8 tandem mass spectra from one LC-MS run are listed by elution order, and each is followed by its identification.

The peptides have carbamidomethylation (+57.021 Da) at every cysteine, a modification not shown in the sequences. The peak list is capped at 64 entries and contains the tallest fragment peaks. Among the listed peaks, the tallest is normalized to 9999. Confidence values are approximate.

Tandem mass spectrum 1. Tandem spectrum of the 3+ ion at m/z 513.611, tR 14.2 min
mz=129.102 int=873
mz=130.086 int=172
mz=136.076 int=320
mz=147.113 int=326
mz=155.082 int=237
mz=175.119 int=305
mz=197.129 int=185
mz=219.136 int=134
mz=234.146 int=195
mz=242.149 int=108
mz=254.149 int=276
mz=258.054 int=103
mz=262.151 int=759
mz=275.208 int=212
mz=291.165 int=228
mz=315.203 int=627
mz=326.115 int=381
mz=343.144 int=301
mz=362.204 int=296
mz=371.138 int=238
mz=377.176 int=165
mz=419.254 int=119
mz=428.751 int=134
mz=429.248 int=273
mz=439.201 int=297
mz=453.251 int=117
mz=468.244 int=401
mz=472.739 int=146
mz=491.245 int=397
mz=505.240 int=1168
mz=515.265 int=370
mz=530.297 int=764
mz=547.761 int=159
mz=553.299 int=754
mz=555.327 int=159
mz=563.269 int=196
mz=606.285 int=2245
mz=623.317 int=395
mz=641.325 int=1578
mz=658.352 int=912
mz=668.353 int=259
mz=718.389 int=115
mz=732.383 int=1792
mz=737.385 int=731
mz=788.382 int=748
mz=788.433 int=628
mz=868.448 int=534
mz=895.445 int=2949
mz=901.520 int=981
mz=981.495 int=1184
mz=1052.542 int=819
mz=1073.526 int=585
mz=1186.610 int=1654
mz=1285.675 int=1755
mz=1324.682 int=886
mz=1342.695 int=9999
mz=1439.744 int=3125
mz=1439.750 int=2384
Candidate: VPGVLERPAEEAGSK
Conf.: 99%
Formula: C66H111N19O23
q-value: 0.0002
Protein match: SPOC domain-containing protein (CHLRE_03g155850v5, A0A2K3DW05)
Position in protein: 159-173
Observed mass: 1537.811 Da
Order not shown by the fragments: P8-E10
Ions assigned: 129.102 -> y1-H2O+; 130.086 -> y1-NH3+; 147.113 -> y1+; 155.082 -> int. PG; 197.129 -> b2+; 234.146 -> y2+; 254.149 -> b3+; 291.165 -> y3+; 362.204 -> y4+; 472.739 -> y9++; 491.245 -> y5+; 788.382 -> y8+; 901.520 -> b9-H2O+; 1073.526 -> y10+; 1186.610 -> y11+; 1285.675 -> y12+; 1324.682 -> y13-H2O+; 1342.695 -> y13+; 1439.750 -> y14+

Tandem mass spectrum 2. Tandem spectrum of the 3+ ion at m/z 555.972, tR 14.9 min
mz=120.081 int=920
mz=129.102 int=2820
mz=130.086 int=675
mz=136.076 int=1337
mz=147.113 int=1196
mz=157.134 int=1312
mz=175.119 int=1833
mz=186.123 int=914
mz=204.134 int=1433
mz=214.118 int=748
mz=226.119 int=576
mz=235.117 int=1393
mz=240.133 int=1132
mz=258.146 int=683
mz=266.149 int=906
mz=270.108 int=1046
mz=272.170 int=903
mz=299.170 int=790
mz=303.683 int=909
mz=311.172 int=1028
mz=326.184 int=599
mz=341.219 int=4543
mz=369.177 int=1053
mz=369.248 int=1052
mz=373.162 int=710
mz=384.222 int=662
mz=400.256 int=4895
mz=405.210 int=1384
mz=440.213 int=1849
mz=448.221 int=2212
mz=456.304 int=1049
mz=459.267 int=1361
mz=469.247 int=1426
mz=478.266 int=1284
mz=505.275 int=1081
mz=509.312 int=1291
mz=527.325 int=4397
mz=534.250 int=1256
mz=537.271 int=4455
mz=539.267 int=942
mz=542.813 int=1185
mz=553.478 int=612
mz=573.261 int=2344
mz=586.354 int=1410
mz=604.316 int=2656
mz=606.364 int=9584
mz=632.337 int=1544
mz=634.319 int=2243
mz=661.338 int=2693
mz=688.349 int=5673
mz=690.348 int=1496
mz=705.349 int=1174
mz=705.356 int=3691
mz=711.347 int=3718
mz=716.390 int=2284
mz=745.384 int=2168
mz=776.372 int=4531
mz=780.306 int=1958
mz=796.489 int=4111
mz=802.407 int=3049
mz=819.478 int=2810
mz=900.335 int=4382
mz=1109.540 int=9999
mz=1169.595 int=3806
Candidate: AAPAAAEPPAAAAPPAPPK
Conf.: 90%
Formula: C76H120N20O22
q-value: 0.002
Protein match: Uncharacterized protein (CHLRE_11g467400v5, A0A2K3D818)
Position in protein: 166-184
Observed mass: 1664.894 Da
Order not shown by the fragments: A1-P3, A5-E7, P8-A10, P15-A16
Ions assigned: 129.102 -> y1-H2O+; 130.086 -> y1-NH3+; 147.113 -> y1+; 240.133 -> b3+; 303.683 -> y6++; 311.172 -> b4+; 341.219 -> y3+; 509.312 -> y5+; 542.813 -> y12++; 606.364 -> y6+; 661.338 -> b8-H2O+; 819.478 -> y9+

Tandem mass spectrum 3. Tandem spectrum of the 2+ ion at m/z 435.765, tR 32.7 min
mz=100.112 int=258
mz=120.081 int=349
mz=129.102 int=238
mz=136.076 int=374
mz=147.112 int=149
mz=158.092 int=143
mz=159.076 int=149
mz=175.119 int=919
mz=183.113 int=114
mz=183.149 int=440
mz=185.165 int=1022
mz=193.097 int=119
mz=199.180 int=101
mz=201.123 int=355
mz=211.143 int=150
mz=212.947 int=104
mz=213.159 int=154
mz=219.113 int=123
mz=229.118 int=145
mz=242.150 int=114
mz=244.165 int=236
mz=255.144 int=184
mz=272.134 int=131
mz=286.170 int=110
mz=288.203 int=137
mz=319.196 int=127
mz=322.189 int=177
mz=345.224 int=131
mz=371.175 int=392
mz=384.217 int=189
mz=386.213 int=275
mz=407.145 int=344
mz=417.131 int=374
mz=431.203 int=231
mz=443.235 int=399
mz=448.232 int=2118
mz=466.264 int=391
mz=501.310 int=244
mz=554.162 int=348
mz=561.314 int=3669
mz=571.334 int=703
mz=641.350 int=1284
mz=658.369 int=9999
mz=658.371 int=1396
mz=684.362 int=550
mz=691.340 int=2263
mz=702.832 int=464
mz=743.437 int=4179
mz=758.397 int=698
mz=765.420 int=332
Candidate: VIPLCLR
Conf.: 98%
Formula: C39H71N11O9S
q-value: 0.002
Observed mass: 869.515 Da
Order not shown by the fragments: V1-I2
Ions assigned: 158.092 -> y1-NH3+; 175.119 -> y1+; 185.165 -> a2+; 213.159 -> b2+; 288.203 -> y2+; 371.175 -> int. PLC; 431.203 -> y3-NH3+; 448.232 -> y3+; 561.314 -> y4+; 641.350 -> y5-NH3+; 658.371 -> y5+

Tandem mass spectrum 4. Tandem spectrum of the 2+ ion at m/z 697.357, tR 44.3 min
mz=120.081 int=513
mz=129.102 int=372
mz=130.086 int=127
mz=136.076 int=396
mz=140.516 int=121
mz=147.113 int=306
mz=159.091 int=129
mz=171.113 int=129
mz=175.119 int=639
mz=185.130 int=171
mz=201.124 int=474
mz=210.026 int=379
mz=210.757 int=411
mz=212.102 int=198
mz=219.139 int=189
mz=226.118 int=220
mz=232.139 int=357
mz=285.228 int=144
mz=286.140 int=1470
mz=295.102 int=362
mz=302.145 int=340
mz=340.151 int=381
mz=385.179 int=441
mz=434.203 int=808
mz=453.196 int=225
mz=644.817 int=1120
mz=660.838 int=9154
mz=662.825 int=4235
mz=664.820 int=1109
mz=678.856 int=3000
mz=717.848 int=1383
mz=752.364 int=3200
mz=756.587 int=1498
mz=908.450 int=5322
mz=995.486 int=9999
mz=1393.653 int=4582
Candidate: LGDLSGVFNATGSR
Conf.: 90%
Formula: C59H96N18O21
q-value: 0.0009
Protein match: UBC core domain-containing protein (CHLRE_12g510300v5, A0A2K3D2N2)
Position in protein: 506-519
Observed mass: 1392.699 Da
Order not shown by the fragments: L1-G2, G6-V7, F8-S13
Ions assigned: 120.081 -> imm F; 171.113 -> b2+; 175.119 -> y1+; 201.124 -> int. LS; 286.140 -> b3+; 302.145 -> y3-NH3+; 434.203 -> int. FNAT; 752.364 -> y7+; 908.450 -> y9+; 995.486 -> y10+

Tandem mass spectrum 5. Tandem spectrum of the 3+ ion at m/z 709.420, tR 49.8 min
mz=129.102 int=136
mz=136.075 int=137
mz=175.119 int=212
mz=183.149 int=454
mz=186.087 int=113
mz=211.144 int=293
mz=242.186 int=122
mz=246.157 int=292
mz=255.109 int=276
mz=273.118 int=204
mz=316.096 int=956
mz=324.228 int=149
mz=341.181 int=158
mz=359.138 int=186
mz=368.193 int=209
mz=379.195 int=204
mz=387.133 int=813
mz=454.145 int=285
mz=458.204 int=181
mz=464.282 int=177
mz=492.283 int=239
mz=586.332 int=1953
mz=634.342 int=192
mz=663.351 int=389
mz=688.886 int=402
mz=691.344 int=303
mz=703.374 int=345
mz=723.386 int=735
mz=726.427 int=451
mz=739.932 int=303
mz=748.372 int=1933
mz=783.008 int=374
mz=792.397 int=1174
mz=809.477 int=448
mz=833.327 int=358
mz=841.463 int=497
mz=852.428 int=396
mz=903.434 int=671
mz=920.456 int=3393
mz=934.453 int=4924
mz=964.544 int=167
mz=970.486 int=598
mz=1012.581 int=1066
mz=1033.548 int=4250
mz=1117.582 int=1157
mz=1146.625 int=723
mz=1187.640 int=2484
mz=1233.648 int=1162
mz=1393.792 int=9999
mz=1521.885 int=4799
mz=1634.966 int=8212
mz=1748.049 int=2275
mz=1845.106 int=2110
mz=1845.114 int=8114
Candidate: (-17.03)-QAVPILKPQRPIVGTGLEAR
Conf.: 90%
Formula: C96H164N28O26
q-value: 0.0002
Protein match: DNA-directed RNA polymerase subunit beta N-terminal section (rpoB1, Q8HTL6)
Position in protein: 772-791
Observed mass: 2125.238 Da
Order not shown by the fragments: Q1-V3, P8-R10, P11-V13, G14-E18
Ions assigned: 175.119 -> y1+; 183.149 -> int. PI-CO; 211.144 -> int. PI; 242.186 -> int. LK; 246.157 -> y2+; 324.228 -> int. PIL; 379.195 -> b4+; 492.283 -> b5+; 688.886 -> y13-NH3++; 703.374 -> y7+; 809.477 -> y15-NH3++; 1012.581 -> y10+; 1393.792 -> y13+; 1521.885 -> y14+; 1634.966 -> y15+; 1748.049 -> y16+; 1845.106 -> y17+

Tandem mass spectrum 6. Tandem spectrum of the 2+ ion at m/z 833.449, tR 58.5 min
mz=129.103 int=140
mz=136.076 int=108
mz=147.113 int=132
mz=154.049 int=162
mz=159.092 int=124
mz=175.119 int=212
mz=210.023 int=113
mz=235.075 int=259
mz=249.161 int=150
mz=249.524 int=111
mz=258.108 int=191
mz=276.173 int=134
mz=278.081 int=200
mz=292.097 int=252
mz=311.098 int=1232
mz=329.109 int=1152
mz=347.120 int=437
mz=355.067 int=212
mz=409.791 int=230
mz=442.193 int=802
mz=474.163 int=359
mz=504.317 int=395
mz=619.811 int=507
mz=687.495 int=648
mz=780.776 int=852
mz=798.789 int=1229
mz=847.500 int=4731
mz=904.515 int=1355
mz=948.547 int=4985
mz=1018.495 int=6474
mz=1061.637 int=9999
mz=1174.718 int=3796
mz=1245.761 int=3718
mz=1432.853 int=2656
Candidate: SM(+15.99)GEALITPTVIYVR
Conf.: 99%
Formula: C74H124N18O23S
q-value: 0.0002
Protein match: Phosphoribosylformylglycinamidine cyclo-ligase (CHLRE_07g318750v5, A8I6R4)
Position in protein: 252-266
Observed mass: 1664.883 Da
Order not shown by the fragments: S1-M2, P9-V14
Ions assigned: 136.076 -> imm Y; 175.119 -> y1+; 235.075 -> b2+; 258.108 -> int. GEA; 292.097 -> b3+; 474.163 -> b5-H2O+; 847.500 -> y7+; 948.547 -> y8+; 1061.637 -> y9+; 1174.718 -> y10+; 1245.761 -> y11+

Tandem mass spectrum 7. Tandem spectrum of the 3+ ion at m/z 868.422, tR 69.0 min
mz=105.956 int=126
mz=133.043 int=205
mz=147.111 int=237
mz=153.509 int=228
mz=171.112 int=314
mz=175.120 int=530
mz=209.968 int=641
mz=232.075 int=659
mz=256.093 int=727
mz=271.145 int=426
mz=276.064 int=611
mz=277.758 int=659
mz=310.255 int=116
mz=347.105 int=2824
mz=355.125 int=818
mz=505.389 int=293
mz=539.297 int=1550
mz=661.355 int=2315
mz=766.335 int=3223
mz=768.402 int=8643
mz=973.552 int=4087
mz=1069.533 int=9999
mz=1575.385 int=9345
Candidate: ACDITFLDLGNNSITEAGATHLNR
Conf.: 90%
Formula: C109H175N33O39S
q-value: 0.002
Protein match: Uncharacterized protein (CHLRE_06g302700v5, A0A2K3DR45)
Position in protein: 314-337
Observed mass: 2602.244 Da
Order not shown by the fragments: A1-C2, I4-I14, T15-A17, G18-T20, H21-N23
Ions assigned: 133.043 -> imm C(cam); 171.112 -> int. LG; 175.120 -> y1+; 232.075 -> b2+; 276.064 -> int. CD; 347.105 -> b3+; 539.297 -> y4+; 768.402 -> y7+; 1069.533 -> y10+

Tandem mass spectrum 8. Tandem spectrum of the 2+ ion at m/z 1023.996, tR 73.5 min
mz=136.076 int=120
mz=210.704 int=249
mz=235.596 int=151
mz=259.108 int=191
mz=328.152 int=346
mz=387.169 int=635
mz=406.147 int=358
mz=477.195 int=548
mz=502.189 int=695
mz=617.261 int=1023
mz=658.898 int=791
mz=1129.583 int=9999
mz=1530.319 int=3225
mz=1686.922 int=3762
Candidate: (-17.03)-QFQDSESLYYFAVNKPK
Conf.: 90%
Formula: C96H135N21O29
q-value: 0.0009
Protein match: RNA-binding S4 domain-containing protein (CHLRE_02g095121v5, A0A2K3E1S1)
Position in protein: 222-238
Observed mass: 2045.977 Da
Order not shown by the fragments: Q1-F2, S5-L8, Y9-K17
Ions assigned: 136.076 -> imm Y; 259.108 -> b2+; 387.169 -> b3+; 502.189 -> b4+; 1129.583 -> y9+

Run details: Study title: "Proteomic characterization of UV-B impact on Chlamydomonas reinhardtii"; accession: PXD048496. The sample analysed here came from Chlamydomonas reinhardtii. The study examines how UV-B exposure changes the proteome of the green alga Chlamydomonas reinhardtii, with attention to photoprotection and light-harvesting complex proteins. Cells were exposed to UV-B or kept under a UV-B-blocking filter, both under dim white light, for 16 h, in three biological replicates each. Conditions of this sample: material: cells, membrane-enriched pellet; treatment: UV-B; time: 16 h; medium: High Salt Medium. Protein digestion was performed with trypsin. Acquired on Q Exactive HF.